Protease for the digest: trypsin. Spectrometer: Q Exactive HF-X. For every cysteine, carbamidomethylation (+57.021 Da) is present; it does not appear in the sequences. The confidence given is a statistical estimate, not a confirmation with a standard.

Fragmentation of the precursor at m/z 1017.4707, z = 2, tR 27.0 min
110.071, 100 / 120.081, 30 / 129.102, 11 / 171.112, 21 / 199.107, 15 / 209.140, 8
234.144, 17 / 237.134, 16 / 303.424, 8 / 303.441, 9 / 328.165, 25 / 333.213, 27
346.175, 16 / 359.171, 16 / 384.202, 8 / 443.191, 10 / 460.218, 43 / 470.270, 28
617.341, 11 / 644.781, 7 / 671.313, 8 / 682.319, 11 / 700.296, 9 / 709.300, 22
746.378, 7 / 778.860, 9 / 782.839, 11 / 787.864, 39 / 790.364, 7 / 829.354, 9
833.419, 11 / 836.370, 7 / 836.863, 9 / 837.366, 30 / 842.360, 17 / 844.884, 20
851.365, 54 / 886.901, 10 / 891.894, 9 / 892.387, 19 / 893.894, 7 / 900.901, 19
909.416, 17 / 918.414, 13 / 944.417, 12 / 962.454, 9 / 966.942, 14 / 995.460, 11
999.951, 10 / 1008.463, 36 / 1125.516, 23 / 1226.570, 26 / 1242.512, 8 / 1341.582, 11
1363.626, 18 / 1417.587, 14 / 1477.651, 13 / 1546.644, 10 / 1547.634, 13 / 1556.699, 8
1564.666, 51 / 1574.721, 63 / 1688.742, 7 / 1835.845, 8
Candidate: TPFNPNHTYESEFHVSK
Reliability: very strong
Modifications: none; Chemical formula: C92H128N24O29; Monoisotopic mass: 2032.9279 Da; Bond coverage: 16 of 16; Measured neutral mass: 2032.927 Da; Order not shown by the fragments: none
Interpreted peaks: immonium H 110.071 | immonium F 120.081 | y1-H2O 129.102 | a2 171.112 | b2 199.107 | int. HV-CO 209.140 | y2 234.144 | int. HV 237.134 | b3-H2O 328.165 | y3 333.213 | b3 346.175 | int. PFN 359.171 | int. FHV 384.202 | b4-NH3 443.191 | b4 460.218 | y4 470.270 | y5 617.341 | b11^2+ 644.781 | b6 671.313 | y11^2+ 682.319 | b12-H2O^2+ 700.296 | b12^2+ 709.300 | y6 746.378 | y13-H2O^2+ 778.860 | b13^2+ 782.839 | y13^2+ 787.864 | b7-H2O 790.364 | y7 833.419 | y14-NH3^2+ 836.370 | b14-H2O^2+ 842.360 | y14^2+ 844.884 | b14^2+ 851.365 | b15-H2O^2+ 891.894 | b8-NH3 892.387 | b15^2+ 900.901 | b8 909.416 | y15^2+ 918.414 | b16^2+ 944.417 | y8 962.454 | y16^2+ 966.942 | prec-H2O^2+ 1008.463 | y9 1125.516 | y10 1226.570 | y11 1363.626 | b12 1417.587 | y12 1477.651 | b13-H2O 1546.644 | b13-NH3 1547.634 | y13-H2O 1556.699 | b13 1564.666 | y13 1574.721 | y14 1688.742 | y15 1835.845